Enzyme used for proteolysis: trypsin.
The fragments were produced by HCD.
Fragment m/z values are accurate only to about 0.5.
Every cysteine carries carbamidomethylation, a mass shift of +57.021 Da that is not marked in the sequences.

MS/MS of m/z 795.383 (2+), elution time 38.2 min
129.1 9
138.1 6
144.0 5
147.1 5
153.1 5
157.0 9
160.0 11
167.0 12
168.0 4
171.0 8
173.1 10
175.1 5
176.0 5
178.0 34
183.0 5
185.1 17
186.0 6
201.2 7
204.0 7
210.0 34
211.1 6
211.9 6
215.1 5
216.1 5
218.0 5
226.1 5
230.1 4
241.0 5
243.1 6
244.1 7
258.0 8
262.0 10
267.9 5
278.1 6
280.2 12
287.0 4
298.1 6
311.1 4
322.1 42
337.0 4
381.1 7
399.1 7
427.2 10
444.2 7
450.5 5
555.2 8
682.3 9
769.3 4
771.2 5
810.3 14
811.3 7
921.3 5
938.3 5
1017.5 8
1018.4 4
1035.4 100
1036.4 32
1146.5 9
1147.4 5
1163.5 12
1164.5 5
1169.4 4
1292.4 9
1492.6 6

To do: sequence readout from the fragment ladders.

Precursor: m/z 795.383; charge: 2+; neutral mass: 1588.751 Da.

The y series is read from the C-terminus and starts from water plus a proton (19.018):
y1 175.1: +156.1 = R
y2 322.1: +147.0 = F
y? 682.3: +360.2 = residues not identified by this step
y? 810.3: +128.0 = a gap that fits K/Q, or A + G (order open)
y? 938.3: +128.0 = K/Q
y? 1035.4: +97.1 = P
y? 1163.5: +128.1 = K/Q
y? 1292.4: +128.9 = E
y? 1492.6: +200.2 = a gap that fits A + E, or L/I + S, or T + V (order open)
Mass difference, last y ion to MH+: 97.2 = P

The b series goes from the N-terminus, and its starting value is a proton (1.007):
b2 185.1: +184.1 = a gap that fits A + L/I, or P + S (order open)
b3 298.1: +113.0 = L/I
b4 427.2: +129.1 = E
b5 555.2: +128.0 = K/Q

Across the two ladders, b 185.1 to the complement of y 1492.6: 86.9 = S

So far the sequence reads PSLE(K/Q)P(K/Q)<gap 128.0><gap 360.2>FR, with masses in place of the unread parts. L is written for L/I.

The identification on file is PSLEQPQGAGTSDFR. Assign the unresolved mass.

128.0 Da is GA, whose residues add up to 128.059.
360.2 Da is GTSD, whose residues add up to 360.128.
Total: 1588.748 Da calculated, 1588.751 Da from the precursor.

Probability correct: 99%
Marked peaks:
* 157.0 = a2 or y1-H2O
* 167.0 = b2-H2O
* 175.1 = y1
* 185.1 = b2
* 280.2 = b3-H2O
* 298.1 = b3
* 322.1 = y2
* 427.2 = b4
* 555.2 = b5
* 682.3 = y6
* 810.3 = y8
* 811.3 = y8 isotope
* 921.3 = y9-NH3
* 938.3 = y9
* 1017.5 = y10-H2O
* 1035.4 = y10
* 1036.4 = y10 isotope
* 1146.5 = y11-NH3
* 1147.4 = y11-NH3 isotope
* 1163.5 = y11
* 1164.5 = y11 isotope
* 1292.4 = y12
* 1492.6 = y14